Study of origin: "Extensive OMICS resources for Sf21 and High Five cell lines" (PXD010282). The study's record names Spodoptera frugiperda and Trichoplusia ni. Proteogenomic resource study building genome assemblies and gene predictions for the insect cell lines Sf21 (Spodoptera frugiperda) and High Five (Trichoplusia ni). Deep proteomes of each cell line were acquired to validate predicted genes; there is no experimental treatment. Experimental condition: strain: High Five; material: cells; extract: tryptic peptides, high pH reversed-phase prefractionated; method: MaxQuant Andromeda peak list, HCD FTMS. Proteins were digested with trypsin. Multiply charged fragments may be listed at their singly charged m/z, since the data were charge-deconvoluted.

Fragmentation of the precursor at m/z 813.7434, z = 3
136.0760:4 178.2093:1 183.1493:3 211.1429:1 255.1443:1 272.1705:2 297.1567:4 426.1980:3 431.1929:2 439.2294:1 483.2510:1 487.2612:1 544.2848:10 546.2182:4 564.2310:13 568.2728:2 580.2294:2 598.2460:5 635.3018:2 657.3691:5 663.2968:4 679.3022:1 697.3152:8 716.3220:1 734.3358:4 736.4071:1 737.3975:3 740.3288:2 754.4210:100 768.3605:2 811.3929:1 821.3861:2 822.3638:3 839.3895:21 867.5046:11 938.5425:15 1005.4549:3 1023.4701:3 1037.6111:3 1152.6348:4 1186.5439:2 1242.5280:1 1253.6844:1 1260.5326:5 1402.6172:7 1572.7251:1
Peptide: AAPAQEGDVPSYTDVAIPLGSQPR
Reliability: 99%
Chemical formula: C106H167N29O37 | Monoisotopic mass: 2438.2078 Da | Measured neutral mass: 2438.208 Da | Residues the ladder does not order: A1-Q5, G7-D8, P10-S11, S21-Q22, P23-R24
Marked peaks:
272.1705 → y2+
487.2612 → y4+
544.2848 → y5+
657.3691 → y6+
754.4210 → y7+
867.5046 → y8+
938.5425 → y9+
1037.6111 → y10+
1152.6348 → y11+
1253.6844 → y12+
439.2294 → b5+
568.2728 → b6+
740.3288 → b8+
839.3895 → b9+
1023.4701 → b11+
1186.5439 → b12+
1402.6172 → b14+
1572.7251 → b16+
255.1443 → y2-NH3+
736.4071 → y7-H2O+
737.3975 → y7-NH3+
821.3861 → b9-H2O+
822.3638 → b9-NH3+
1005.4549 → b11-H2O+
811.3929 → a9+
183.1493 → IP-CO internal
211.1429 → IP internal
297.1567 → PAQ internal
426.1980 → PAQE internal
564.2310 → PSYTD internal
598.2460 → PAQEGD internal
663.2968 → PSYTDV internal
136.0760 → imm. Y